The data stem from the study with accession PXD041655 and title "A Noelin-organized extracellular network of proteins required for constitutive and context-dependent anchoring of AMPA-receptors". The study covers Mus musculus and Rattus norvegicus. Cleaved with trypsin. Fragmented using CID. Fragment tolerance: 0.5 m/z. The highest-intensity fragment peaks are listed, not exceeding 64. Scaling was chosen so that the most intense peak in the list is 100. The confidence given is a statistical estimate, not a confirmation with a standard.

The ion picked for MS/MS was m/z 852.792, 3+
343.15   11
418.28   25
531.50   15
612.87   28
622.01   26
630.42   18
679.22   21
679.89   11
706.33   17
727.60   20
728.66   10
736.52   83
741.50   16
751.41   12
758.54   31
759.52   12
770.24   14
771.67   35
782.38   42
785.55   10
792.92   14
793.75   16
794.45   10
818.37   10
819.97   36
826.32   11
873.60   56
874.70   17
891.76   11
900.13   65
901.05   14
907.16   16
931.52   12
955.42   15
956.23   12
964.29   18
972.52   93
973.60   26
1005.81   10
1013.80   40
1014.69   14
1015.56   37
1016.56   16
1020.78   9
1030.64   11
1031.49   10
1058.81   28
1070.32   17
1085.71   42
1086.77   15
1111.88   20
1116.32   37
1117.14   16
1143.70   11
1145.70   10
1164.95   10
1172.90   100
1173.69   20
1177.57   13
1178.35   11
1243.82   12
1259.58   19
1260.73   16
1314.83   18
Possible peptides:
1. VILDC[Carbamidomethyl]ERD[Methyl]KVNDIVDQVITIGK [45%]
2. VILDC[Carbamidomethyl]E[Methyl]RDKVNDIVDQVITIGK [25%]
3. VILDC[Carbamidomethyl]ERDK[Methyl]VNDIVDQVITIGK [5%]
4. VILDC[Carbamidomethyl]ER[Methyl]DKVNDIVDQVITIGK [5%]
These differ only in where the modification sits.
Observed mass: 2555.354 Da
Fragment annotation, taking the likeliest candidate:
y4: 418.28
y5: 531.50
y6: 630.42
y7: 758.54
y8: 873.60
y9: 972.52
y10: 1085.71
y12: 1314.83
y14²⁺: 771.67
y18²⁺: 1058.81
y19²⁺: 1116.32
y20²⁺: 1172.90
y20³⁺: 782.38
y21³⁺: 819.97
b8: 1015.56
b9: 1143.70
b10²⁺: 622.01
b11²⁺: 679.22
b12²⁺: 736.52
b13²⁺: 792.92
b15²⁺: 900.13
b16²⁺: 964.29
b17²⁺: 1013.80
b18²⁺: 1070.32
y7-NH3: 741.50
b12-H2O²⁺: 727.60
y7 M+1: 759.52
y8 M+1: 874.70
y9 M+1: 973.60
b8 M+1: 1016.56
y10 M+1: 1086.77